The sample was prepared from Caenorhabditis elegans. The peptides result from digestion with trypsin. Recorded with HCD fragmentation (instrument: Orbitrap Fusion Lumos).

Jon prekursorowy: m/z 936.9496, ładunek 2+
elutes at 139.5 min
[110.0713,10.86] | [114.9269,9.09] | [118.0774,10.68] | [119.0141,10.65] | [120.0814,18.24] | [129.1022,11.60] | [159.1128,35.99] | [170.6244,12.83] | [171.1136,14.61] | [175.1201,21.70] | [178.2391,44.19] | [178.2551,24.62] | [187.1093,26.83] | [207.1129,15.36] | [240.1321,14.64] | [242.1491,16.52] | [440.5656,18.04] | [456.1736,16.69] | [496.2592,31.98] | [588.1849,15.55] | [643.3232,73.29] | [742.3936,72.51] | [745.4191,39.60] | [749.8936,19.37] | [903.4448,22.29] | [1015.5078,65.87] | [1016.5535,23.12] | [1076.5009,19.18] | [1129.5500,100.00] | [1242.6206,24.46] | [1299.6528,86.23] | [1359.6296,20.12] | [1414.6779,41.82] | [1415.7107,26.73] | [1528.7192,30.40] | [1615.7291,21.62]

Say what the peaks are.
120.0814: immonium F
159.1128: a2
171.1136: internal VA
175.1201: y1
187.1093: b2
240.1321: b3-H2O
496.2592: y4
643.3232: y5
742.3936: y6
1015.5078: y8
1129.5500: y9
1242.6206: y10
1299.6528: y11
1359.6296: b13-H2O
1414.6779: y12
1528.7192: y13
1615.7291: y14

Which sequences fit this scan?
{"SVASNDGLNC[Carbamidomethyl]IVFSFSR": "99%"}

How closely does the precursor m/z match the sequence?
With a calculated m/z of 936.9491, the error comes to +0.6 ppm.